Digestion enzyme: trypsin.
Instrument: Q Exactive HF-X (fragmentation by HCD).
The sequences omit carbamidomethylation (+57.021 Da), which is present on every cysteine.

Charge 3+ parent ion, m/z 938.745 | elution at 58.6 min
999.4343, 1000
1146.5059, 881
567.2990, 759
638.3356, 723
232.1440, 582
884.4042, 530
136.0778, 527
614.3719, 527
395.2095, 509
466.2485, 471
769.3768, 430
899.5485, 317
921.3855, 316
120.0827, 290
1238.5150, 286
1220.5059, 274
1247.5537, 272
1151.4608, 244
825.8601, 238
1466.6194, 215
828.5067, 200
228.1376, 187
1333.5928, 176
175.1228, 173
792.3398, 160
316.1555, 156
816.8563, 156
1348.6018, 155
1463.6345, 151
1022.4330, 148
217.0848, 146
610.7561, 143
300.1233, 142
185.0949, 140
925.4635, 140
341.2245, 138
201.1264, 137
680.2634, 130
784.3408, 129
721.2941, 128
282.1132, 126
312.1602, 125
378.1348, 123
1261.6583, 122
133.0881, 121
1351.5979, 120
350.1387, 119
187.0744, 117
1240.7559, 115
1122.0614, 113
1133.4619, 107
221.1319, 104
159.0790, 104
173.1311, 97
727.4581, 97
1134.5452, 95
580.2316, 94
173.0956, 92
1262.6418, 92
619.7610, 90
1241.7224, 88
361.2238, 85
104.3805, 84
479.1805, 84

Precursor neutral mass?
2813.213 Da, calculated as (m/z − 1.00728) × 3.

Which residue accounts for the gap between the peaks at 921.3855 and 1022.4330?
The step is 101.0475; threonine (T) has residue mass 101.0477 and matches it.

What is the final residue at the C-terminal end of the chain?
R = arginine.

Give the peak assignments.
- 175.12: y1
- 232.14: y2
- 395.21: y3
- 466.25: y4
- 567.30: y5
- 638.34: y6
- 769.38: y7
- 884.40: y8
- 999.43: y9
- 1146.51: y10
- 1247.55: y11
- 1348.60: y12
- 1463.63: y13
- 187.07: b2
- 350.14: b3
- 792.34: b7
- 921.39: b8
- 1022.43: b9
- 1238.52: b11
- 619.76: b11 2+
- 1351.60: b12
- 1466.62: b13
- 784.34: b14 2+
- 1133.46: b10-H2O
- 1220.51: b11-H2O
- 610.76: b11-H2O 2+
- 1333.59: b12-H2O
- 825.86: b15-H2O 2+
- 159.08: a2
- 173.10: int AT
- 173.13: int SL-CO
- 201.13: int SL
- 217.08: int ES
- 316.16: int SLD
- 378.13: int FDD
- 479.18: int TFDD
- 120.08: immonium F
- 136.08: immonium Y

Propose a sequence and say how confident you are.
DAYSFHAETESLDTTFDDMATAYGR
Assignment confidence: high
Close rivals: none found

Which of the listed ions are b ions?
b2, b3, b7, b8, b9, b11, b12, b13 and b14.

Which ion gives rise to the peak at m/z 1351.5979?
The ion b12 gives the peak at m/z 1351.5979; it corresponds to the first 12 residues (DAYSFHAETESL), charge 1+.

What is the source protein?
Proline--tRNA ligase (proS, A0A1D2LKE3, Brochothrix thermosphacta), residues 159 to 183.